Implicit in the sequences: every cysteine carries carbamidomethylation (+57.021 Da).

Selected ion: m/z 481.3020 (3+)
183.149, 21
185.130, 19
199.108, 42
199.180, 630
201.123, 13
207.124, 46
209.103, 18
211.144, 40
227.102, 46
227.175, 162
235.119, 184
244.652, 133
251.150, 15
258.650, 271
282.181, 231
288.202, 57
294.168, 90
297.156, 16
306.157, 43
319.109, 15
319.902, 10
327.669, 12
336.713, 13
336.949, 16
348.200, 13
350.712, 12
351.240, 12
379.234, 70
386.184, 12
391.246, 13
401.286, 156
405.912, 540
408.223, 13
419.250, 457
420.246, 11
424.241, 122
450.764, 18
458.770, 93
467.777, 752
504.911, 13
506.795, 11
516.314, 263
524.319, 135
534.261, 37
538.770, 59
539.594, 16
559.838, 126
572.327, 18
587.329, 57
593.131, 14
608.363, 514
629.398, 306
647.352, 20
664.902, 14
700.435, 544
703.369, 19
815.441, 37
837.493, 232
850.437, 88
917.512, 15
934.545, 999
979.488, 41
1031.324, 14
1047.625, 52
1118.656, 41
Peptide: ILPALPHAIDLLR
Probability: 99%
Modifications: none; Chemical formula: C68H116N18O16; Precursor mass error: +1.7 ppm; Backbone bonds with an ion: 11 of 12; Protein match: Gephyrin (GPHN, Q9NQX3); Position in protein: 158-170; Neutral mass: 1440.884 Da
Matched peaks: y_2 288.202, y_3 401.286, y_4 516.314, y_5 629.398, y_6 700.435, y_7 837.493, y_7 2+ 419.250, y_8 934.545, y_8 2+ 467.777, y_9 1047.625, y_9 2+ 524.319, y_10 2+ 559.838, y_11 2+ 608.363, y_11 3+ 405.912, y_12 2+ 664.902, b_2 227.175, y_8-NH3 917.512, y_8-H2O 2+ 458.770, a_2 199.180, LP-CO internal 183.149, AL internal 185.130, PH-CO internal 207.124, HA internal 209.103, LP internal 211.144, PH internal 235.119, LPA internal 282.181, PHA internal 306.157, LPH internal 348.200, PALP internal 379.234, PALPHA internal 587.329, PHAIDL internal 647.352

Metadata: Sample: Homo sapiens. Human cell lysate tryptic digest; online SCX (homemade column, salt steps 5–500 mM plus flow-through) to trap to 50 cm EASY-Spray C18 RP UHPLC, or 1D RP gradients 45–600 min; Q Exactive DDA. The technique used to fragment the peptides was HCD.